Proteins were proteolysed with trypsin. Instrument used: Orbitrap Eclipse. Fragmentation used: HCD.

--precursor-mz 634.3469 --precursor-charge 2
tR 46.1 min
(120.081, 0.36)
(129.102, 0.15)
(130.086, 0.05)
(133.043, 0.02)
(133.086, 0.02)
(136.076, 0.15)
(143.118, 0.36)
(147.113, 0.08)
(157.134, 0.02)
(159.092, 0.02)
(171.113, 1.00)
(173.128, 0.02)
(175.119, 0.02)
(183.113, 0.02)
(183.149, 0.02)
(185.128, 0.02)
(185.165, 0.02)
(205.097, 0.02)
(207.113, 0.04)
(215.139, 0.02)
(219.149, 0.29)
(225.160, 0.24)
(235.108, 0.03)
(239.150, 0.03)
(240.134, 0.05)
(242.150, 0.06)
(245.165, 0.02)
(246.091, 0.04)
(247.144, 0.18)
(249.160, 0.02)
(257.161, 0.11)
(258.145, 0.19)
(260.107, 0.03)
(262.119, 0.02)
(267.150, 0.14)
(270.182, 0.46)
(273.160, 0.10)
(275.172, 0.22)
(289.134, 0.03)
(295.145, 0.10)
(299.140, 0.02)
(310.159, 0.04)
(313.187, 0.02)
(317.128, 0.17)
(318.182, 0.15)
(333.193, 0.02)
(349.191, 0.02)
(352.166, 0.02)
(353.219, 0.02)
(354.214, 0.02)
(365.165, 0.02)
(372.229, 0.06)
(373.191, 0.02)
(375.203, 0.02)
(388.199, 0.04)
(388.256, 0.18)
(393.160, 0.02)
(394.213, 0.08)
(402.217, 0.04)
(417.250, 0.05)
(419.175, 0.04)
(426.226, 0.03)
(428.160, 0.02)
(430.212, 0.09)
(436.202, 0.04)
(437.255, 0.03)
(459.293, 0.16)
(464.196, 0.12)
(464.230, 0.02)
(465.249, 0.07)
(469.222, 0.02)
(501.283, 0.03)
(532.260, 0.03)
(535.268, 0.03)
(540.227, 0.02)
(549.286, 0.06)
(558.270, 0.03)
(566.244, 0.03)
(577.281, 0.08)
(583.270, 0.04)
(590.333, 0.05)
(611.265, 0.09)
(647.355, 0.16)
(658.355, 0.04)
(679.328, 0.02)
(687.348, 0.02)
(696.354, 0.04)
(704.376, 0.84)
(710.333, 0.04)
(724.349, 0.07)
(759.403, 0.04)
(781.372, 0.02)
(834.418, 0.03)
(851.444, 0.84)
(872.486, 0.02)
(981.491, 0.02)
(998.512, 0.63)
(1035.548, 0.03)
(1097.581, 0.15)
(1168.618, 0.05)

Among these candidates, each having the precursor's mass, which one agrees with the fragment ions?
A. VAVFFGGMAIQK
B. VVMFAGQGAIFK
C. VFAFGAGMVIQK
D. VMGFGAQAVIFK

VAVFFGGMAIQK, candidate A. The counts of b and y ions that match are 15 for A, 2 for B, 8 for C and 4 for D.

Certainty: confident
Fragment matches: y1 = 147.11; y2 = 275.17; y3 = 388.26; y4 = 459.29; y5 = 590.33; y6 = 647.36; y7 = 704.38; y8 = 851.44; y8 2+ = 426.23; y9 = 998.51; y10 = 1097.58; y11 = 1168.62; b2 = 171.11; b3 = 270.18; b4 = 417.25; y1-H2O = 129.10; y1-NH3 = 130.09; y2-H2O = 257.16; y2-NH3 = 258.15; y7-NH3 = 687.35; y8-NH3 = 834.42; y9-NH3 = 981.49; a2 = 143.12; AI-CO internal = 157.13; AI internal = 185.13; FG internal = 205.10; VF-CO internal = 219.15; IQ internal = 242.15; GGM internal = 246.09; VF internal = 247.14; GMA internal = 260.11; FGG internal = 262.12; FF-CO internal = 267.15; FF internal = 295.15; AIQ internal = 313.19; GGMA internal = 317.13; AVF internal = 318.18; FFG internal = 352.17; GMAI internal = 373.19; FGGM internal = 393.16; VFF internal = 394.21; AVFF internal = 465.25; immonium F = 120.08